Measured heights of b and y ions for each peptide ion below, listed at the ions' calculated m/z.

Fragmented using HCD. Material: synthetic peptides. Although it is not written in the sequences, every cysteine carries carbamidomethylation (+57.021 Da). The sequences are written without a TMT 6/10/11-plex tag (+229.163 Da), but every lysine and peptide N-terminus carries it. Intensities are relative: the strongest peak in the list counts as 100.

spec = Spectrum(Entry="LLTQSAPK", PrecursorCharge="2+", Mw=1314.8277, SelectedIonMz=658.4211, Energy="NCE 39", data={316.202: (4, "y4^2"), 343.254: (56, "b1"), 376.276: (12, "y1"), 456.338: (33, "b2"), 473.328: (100, "y2"), 544.366: (15, "y3"), 557.386: (17, "b3"), 631.398: (20, "y4"), 685.445: (15, "b4"), 759.456: (8, "y5"), 772.477: (23, "b5"), 843.514: (21, "b6"), 860.504: (18, "y6"), 973.588: (13, "y7")})

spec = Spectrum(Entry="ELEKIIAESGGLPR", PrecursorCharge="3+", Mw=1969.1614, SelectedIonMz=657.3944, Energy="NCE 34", data={175.119: (25, "y1"), 272.172: (24, "y2"), 359.213: (37, "b1"), 385.256: (3, "y3"), 442.277: (4, "y4"), 472.297: (10, "b2"), 479.802: (54, "b4^2"), 499.299: (10, "y5"), 536.344: (100, "b5^2"), 586.331: (50, "y6"), 592.886: (99, "b6^2"), 601.339: (21, "b3"), 628.405: (50, "b7^2"), 685.422: (35, "y11^2"), 692.926: (64, "b8^2"), 715.373: (17, "y7"), 736.442: (10, "b9^2"), 749.943: (15, "y12^2"), 764.953: (10, "b10^2"), 786.410: (37, "y8"), 793.464: (71, "b11^2"), 806.485: (26, "y13^2"), 850.006: (40, "b12^2"), 898.532: (11, "b13^2"), 899.495: (28, "y9"), 1012.579: (8, "y10")})

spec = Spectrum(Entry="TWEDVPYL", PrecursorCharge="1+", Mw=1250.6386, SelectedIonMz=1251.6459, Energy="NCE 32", data={295.165: (1, "y2"), 331.218: (8, "b1"), 392.218: (3, "y3"), 517.297: (5, "b2"), 646.340: (8, "b3"), 761.367: (100, "b4"), 860.435: (27, "b5"), 957.488: (3, "b6"), 1120.551: (2, "b7")})

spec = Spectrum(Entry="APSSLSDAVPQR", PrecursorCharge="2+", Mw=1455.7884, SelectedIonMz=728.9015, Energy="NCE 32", data={175.119: (21, "y1"), 301.207: (92, "b1"), 398.260: (2, "b2"), 400.230: (30, "y3"), 485.292: (3, "b3"), 499.299: (9, "y4"), 570.336: (92, "y5"), 572.324: (6, "b4"), 578.801: (6, "y11^2"), 685.408: (7, "b5"), 772.395: (9, "y7"), 885.479: (5, "y8"), 887.467: (63, "b7"), 958.504: (33, "b8"), 972.511: (5, "y9"), 1057.573: (42, "b9"), 1059.543: (6, "y10"), 1156.596: (100, "y11"), 1282.684: (6, "b11")})

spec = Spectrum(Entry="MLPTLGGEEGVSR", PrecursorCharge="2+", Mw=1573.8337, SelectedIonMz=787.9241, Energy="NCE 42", data={175.119: (24, "y1"), 262.151: (6, "y2"), 361.211: (100, "b1"), 418.241: (28, "y4"), 474.295: (33, "b2"), 547.283: (13, "y5"), 571.348: (2, "b3"), 672.395: (10, "b4"), 676.326: (1, "y6"), 733.348: (3, "y7"), 785.479: (4, "b5"), 790.369: (9, "y8"), 842.501: (3, "b6"), 899.522: (3, "b7"), 903.453: (5, "y9"), 1004.501: (4, "y10"), 1028.565: (2, "b8"), 1101.553: (20, "y11"), 1157.607: (1, "b9"), 1214.638: (6, "y12"), 1400.729: (2, "b12")})

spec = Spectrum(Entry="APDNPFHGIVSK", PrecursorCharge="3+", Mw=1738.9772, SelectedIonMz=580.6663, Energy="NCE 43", data={301.207: (37, "b1"), 376.276: (16, "y1"), 398.260: (1, "b2"), 435.274: (4, "y6^2"), 463.308: (37, "y2"), 504.759: (3, "b7^2"), 513.287: (51, "b3"), 533.269: (6, "b8^2"), 562.376: (31, "y3"), 627.330: (100, "b4"), 675.460: (10, "y4"), 724.383: (9, "b5"), 732.482: (34, "y5"), 869.541: (7, "y6"), 871.451: (15, "b6"), 1016.609: (1, "y7")})

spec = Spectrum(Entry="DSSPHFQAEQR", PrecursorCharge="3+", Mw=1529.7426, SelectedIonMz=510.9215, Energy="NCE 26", data={175.119: (9, "y1"), 303.178: (36, "y2"), 377.190: (100, "b5^2"), 450.724: (36, "b6^2"), 503.257: (27, "y4"), 506.752: (9, "y8^2"), 514.754: (27, "b7^2"), 519.261: (27, "b3"), 550.272: (9, "b8^2"), 593.784: (9, "y10^2"), 614.793: (55, "b9^2"), 631.316: (55, "y5"), 753.373: (18, "b5"), 778.384: (64, "y6")})

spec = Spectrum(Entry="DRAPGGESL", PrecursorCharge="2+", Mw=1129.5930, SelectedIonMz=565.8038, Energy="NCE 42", data={132.102: (73, "y1"), 219.134: (94, "y2"), 335.198: (6, "b4^2"), 345.197: (41, "b1"), 363.708: (12, "b5^2"), 392.219: (35, "b6^2"), 456.740: (100, "b7^2"), 500.256: (53, "b8^2"), 501.298: (45, "b2"), 559.272: (65, "y6"), 572.335: (14, "b3"), 630.309: (14, "y7"), 783.431: (14, "b6"), 786.410: (51, "y8"), 912.474: (24, "b7")})

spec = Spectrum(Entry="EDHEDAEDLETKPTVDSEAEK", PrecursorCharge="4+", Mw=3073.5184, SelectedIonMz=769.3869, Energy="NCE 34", data={306.153: (12, "b3^2"), 359.213: (2, "b1"), 370.674: (13, "b4^2"), 376.276: (21, "y1"), 428.188: (73, "b5^2"), 463.706: (34, "b6^2"), 474.240: (13, "b2"), 505.318: (19, "y2"), 528.228: (27, "b7^2"), 576.355: (28, "y3"), 585.741: (100, "b8^2"), 602.817: (3, "y9^2"), 611.299: (12, "b3"), 624.307: (3, "b12^3"), 642.283: (12, "b9^2"), 705.398: (6, "y4"), 706.804: (10, "b10^2"), 740.341: (5, "b4"), 757.328: (2, "b11^2"), 781.445: (8, "y10^2"), 792.430: (12, "y5"), 831.969: (18, "y11^2"), 855.368: (5, "b5"), 896.491: (14, "y12^2"), 907.457: (10, "y6"), 926.405: (3, "b6"), 935.957: (12, "b12^2"), 953.033: (8, "y13^2"), 1006.525: (2, "y7"), 1010.546: (8, "y14^2"), 1055.448: (2, "b7"), 1075.068: (4, "y15^2"), 1107.573: (2, "y8"), 1110.586: (2, "y16^2"), 1142.055: (2, "b16^2"), 1168.099: (2, "y17^2"), 1170.475: (4, "b8"), 1204.626: (15, "y9")})

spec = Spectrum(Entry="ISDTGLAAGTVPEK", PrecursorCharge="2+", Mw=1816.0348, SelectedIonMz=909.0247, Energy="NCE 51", data={343.254: (53, "b1"), 376.276: (42, "y1"), 430.286: (23, "b2"), 505.318: (10, "y2"), 545.313: (100, "b3"), 602.371: (28, "y3"), 646.361: (25, "b4"), 703.382: (67, "b5"), 816.466: (24, "b6"), 859.509: (3, "y6"), 887.504: (12, "b7"), 930.546: (1, "y7"), 958.541: (4, "b8"), 1015.562: (2, "b9")})

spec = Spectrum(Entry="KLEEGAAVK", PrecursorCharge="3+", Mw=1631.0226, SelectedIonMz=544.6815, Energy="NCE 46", data={294.218: (32, "b1^2"), 350.760: (11, "b2^2"), 376.276: (100, "y1"), 415.281: (45, "b3^2"), 475.344: (39, "y2"), 479.802: (30, "b4^2"), 508.313: (68, "b5^2"), 543.832: (64, "b6^2"), 546.381: (30, "y3"), 579.350: (24, "b7^2"), 587.428: (23, "b1"), 617.418: (12, "y4"), 628.884: (12, "b8^2"), 674.440: (34, "y5"), 700.512: (8, "b2"), 803.482: (19, "y6"), 829.555: (12, "b3"), 932.525: (17, "y7"), 958.597: (8, "b4"), 1015.619: (16, "b5"), 1045.609: (10, "y8"), 1086.656: (20, "b6"), 1157.693: (10, "b7"), 1256.761: (24, "b8")})

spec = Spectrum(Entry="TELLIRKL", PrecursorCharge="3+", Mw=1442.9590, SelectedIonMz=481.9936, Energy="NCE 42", data={132.102: (2, "y1"), 323.234: (4, "y3^2"), 331.218: (15, "b1"), 379.776: (4, "y4^2"), 436.318: (9, "y5^2"), 460.260: (100, "b2"), 478.311: (11, "b6^2"), 489.360: (43, "y2"), 492.860: (22, "y6^2"), 557.381: (10, "y7^2"), 573.345: (88, "b3"), 686.429: (43, "b4"), 758.545: (2, "y4"), 799.513: (7, "b5"), 871.629: (2, "y5"), 955.614: (2, "b6"), 984.713: (1, "y6")})

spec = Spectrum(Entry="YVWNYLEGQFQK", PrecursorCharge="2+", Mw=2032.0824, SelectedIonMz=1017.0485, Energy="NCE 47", data={376.276: (18, "y1"), 393.234: (100, "b1"), 492.302: (39, "b2"), 504.334: (6, "y2"), 651.403: (6, "y3"), 678.381: (9, "b3"), 792.424: (14, "b4"), 836.483: (3, "y5"), 955.488: (3, "b5")})